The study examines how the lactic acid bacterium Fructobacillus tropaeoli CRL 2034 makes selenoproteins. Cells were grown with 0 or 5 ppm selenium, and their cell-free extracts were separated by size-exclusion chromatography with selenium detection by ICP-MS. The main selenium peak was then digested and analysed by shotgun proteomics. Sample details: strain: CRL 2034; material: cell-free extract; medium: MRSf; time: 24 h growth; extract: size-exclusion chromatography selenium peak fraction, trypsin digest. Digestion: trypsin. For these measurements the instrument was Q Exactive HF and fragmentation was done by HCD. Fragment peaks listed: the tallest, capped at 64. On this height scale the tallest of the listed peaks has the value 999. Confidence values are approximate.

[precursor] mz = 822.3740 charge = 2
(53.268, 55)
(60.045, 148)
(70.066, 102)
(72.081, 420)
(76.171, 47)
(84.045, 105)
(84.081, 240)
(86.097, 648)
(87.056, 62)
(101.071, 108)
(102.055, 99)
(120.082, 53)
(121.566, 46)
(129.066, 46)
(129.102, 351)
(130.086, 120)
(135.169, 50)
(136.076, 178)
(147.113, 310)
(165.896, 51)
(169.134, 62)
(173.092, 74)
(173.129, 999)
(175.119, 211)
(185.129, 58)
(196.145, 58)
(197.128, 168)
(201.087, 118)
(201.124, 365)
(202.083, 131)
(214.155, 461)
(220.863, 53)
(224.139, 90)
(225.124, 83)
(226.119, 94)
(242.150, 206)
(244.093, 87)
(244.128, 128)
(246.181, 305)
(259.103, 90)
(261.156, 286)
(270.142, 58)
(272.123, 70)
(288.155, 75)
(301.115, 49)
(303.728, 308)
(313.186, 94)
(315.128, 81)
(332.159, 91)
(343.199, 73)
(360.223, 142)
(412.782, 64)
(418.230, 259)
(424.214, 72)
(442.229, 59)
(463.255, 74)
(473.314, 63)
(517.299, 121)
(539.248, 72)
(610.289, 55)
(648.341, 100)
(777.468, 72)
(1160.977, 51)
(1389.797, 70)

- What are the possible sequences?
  {"SLSNGENMYMVGDVK": "secure"}

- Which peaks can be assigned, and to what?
  60.045: a1, 72.081: V immonium, 84.045: E-H2O immonium, 84.081: K-NH3 immonium, 86.097: L/I immonium, 87.056: N immonium, 102.055: E immonium, 129.102: y1-H2O, 130.086: y1-NH3, 136.076: Y immonium, 147.113: y1, 173.129: a2, 201.124: b2, 202.083: internal SN, 244.093: internal EN, 246.181: y2, 259.103: internal SNG, 270.142: b3-H2O, 272.123: internal VGD, 288.155: b3, 301.115: internal NGE, 343.199: y3-H2O, 418.230: y4, 517.299: y5, 648.341: y6

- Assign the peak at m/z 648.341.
  Ion y6 is the peak at m/z 648.341: the last 6 residues (MVGDVK), charge 1+.